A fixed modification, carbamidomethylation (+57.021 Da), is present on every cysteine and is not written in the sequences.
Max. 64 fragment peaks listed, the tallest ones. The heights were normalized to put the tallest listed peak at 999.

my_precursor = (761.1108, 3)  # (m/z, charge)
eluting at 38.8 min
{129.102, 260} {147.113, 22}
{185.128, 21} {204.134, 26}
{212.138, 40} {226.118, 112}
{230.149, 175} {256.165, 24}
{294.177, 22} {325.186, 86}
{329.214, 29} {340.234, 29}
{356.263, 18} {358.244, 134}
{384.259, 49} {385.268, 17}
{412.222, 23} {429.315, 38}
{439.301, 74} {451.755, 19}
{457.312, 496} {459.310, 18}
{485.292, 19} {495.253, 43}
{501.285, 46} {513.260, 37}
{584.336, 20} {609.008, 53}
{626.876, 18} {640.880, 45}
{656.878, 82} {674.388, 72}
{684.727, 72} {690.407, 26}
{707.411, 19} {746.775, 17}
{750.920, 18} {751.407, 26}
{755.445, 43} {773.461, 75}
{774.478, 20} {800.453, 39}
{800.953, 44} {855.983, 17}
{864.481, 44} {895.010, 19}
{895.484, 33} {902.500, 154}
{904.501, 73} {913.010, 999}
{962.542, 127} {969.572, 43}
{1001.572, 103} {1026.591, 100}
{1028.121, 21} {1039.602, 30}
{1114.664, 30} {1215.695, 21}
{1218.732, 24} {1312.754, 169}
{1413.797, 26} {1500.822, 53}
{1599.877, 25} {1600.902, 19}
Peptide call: TKKVPQVSTPTLVEVSRNLGK
Est. probability: 0.99
Precursor error: -2.6 ppm
Organism: Homo sapiens
Measured neutral mass: 2280.311 Da
Order not shown by the fragments: T1-K2, S16-L19
Peaks accounted for:
y_1-H2O	129.10
y_1	147.11
y_2	204.13
b_2-H2O	212.14
internal-PQ	226.12
b_2	230.15
internal-VPQ	325.19
b_3-H2O	340.23
internal-KKV	356.26
b_3	358.24
a_4	429.32
b_4-H2O	439.30
y_8++	451.76
b_4	457.31
b_9++	485.29
y_9++	501.29
b_11++	584.34
b_12++	640.88
y_12++	656.88
y_6	674.39
y_19+++	684.73
b_13++	690.41
y_13++	707.41
y_14++	750.92
precursor-NH3+++	755.45
y_7	773.46
y_15++	800.45
y_15++ 13C	800.95
y_16-NH3++	855.98
y_16++	864.48
y_8	902.50
y_17-NH3++	904.50
y_17++	913.01
y_18++	962.54
b_9	969.57
y_9	1001.57
y_19++	1026.59
b_19++	1039.60
y_10	1114.66
y_11	1215.70
y_12	1312.75
y_13	1413.80
y_14	1500.82
y_15	1599.88

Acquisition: Species of origin: Homo sapiens. How were the ions fragmented? By HCD.